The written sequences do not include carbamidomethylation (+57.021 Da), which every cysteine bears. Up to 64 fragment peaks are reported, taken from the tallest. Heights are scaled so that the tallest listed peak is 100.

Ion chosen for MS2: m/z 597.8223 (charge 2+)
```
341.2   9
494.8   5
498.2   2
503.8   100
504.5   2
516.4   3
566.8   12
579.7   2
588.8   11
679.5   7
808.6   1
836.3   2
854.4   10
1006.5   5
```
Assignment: TSPTEPQLPPK
ID confidence: fairly high
Modifications: none | Precursor error: +0.7 ppm | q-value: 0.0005 | Protein match: dihydrolipoyllysine-residue succinyltransferase (Os04g0394200, A3ATC6) | Order taken from the database: T1-S2, P3-E5, P6-L8, P9-K11
Peak labels:
y3	341.2
y6	679.5
y9	1006.5
y9^2+	503.8
b5	516.4
b8	854.4
y9-H2O^2+	494.8
b5-H2O	498.2
b8-H2O	836.3
precursor-H2O^2+	588.8

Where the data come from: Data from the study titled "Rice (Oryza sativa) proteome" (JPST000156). Species sampled: Oryza sativa. Experimental condition: material: undifferentiated cultured cells; extract: tryptic digest; fraction: SCX fraction 1. Cleaved with trypsin. The mass spectrometer used for acquisition was LTQ Orbitrap. Low-resolution MS/MS; allow 0.5 m/z on fragment masses.